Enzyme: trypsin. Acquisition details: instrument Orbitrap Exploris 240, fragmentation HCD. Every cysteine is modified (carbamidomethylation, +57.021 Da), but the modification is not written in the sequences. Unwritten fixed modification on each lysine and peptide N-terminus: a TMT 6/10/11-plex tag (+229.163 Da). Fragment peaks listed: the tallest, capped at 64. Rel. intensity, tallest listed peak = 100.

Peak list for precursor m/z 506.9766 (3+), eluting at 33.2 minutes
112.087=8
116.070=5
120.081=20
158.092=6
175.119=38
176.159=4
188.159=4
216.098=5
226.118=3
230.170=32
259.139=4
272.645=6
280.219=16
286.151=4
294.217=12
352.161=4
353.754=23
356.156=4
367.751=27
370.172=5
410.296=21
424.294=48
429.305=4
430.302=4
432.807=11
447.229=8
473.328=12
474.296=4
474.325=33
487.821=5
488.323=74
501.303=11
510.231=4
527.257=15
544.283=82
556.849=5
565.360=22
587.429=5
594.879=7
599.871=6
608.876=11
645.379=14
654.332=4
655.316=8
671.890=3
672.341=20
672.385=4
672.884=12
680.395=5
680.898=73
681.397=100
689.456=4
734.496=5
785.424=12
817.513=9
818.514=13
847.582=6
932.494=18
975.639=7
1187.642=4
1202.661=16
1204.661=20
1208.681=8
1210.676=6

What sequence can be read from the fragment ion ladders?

The precursor at m/z 506.9766, charge 3+, has a neutral mass of 1517.908 Da.

y ladder as read from the C-terminus, with water plus a proton (19.018) as the base:
y1 175.119: +156.101 = R
y 447.229: +272.110 = an unresolved gap
y 544.283: +97.054 = P
y 672.341: +128.058 = Q
y 785.424: +113.083 = L/I
y 932.494: +147.070 = F
What remains between the final y ion and the whole peptide (MH+)? 586.42 = K(+229.16) with the terminal +229.16

b series, N-terminal end first, starting from the mass of a proton (1.007):
b1 587.429: +586.422 = K(+229.16) with the terminal +229.16
b2 734.496: +147.067 = F
b3 847.582: +113.086 = L/I
b4 975.639: +128.057 = Q

These singly charged ions give only part of the sequence: KFLQP[272.110 Da]R. Leu and Ile weigh the same, so both are written L.

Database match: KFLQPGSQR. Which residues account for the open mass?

272.110 = GSQ (calculated 272.112)
Its calculated mass is 1517.908 Da, and the precursor gives 1517.908.

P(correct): 0.99
Fragment assignments: 544.283 [y5]; 488.323 [b4++]; 424.294 [b3++]; 175.119 [y1]; 230.170 [whole tag]; 367.751 [b2++]; 565.360 [b6++]; 120.081 [Imm-F]; 672.341 [y6]; 932.494 [y8]; 527.257 [y5-NH3]; 294.217 [b1++]; 785.424 [y7]; 501.303 [parent-NH3+++]; 608.876 [b7++]; 112.087 [Imm-R-NH3]; 447.229 [y4]; 655.316 [y6-NH3]; 975.639 [b4]; 272.645 [y5++]; 599.871 [b7-H2O++]; 847.582 [b3]; 158.092 [y1-NH3]; 216.098 [int. SQ]; 587.429 [b1]; 370.172 [int. QPGS]; 556.849 [b6-NH3++]; 734.496 [b2]; 654.332 [y6-H2O]; 286.151 [y2-NH3]; 226.118 [int. QP]